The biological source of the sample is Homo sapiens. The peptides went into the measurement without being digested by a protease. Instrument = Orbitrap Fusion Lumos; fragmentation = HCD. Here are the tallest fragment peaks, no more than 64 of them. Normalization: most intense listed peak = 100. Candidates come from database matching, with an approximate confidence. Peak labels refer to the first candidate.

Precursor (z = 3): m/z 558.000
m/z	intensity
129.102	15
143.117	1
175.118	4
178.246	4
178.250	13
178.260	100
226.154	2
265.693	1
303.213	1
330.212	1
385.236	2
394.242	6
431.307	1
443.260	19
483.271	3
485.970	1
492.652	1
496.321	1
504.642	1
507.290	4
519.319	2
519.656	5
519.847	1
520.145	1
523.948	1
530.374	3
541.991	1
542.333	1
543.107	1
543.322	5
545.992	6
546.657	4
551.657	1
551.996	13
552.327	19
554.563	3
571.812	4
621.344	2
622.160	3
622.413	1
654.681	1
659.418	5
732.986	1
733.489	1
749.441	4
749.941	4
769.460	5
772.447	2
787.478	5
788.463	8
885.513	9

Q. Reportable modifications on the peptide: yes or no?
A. No, nothing to report.

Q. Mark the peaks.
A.
y1 +R	175.12
y2 +K	303.21
y3 +K	431.31
y4 +V	530.37
y4^2	265.69
y5 +E	659.42
y5^2	330.21
y6 +E	788.46
y7 +P	885.51
y7^2	443.26
y13^2	772.45
b7	787.48
b7^2	394.24
b9^2 +PE	507.29
b10^2 +E	571.81
b11^2 +V	621.34
b13^2 +KK	749.44
b7-H2O	769.46
b7-H2O^2	385.24
parent-H2O^3	552.00
parent-NH3^3	552.33
b13^2 M+1	749.94

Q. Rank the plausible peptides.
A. {"KVRKSSTPEEVKKR": "99%"}

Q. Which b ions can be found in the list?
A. b7, b9, b10, b11 and b13.

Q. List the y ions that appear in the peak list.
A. y1, y2, y3, y4, y5, y6, y7 and y13.

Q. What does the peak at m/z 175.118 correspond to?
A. Identity of m/z 175.118: y1 - the last residue (R), charge 1+.

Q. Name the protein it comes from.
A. Cofilin-1 (CFL1, P23528), residues 19 to 32.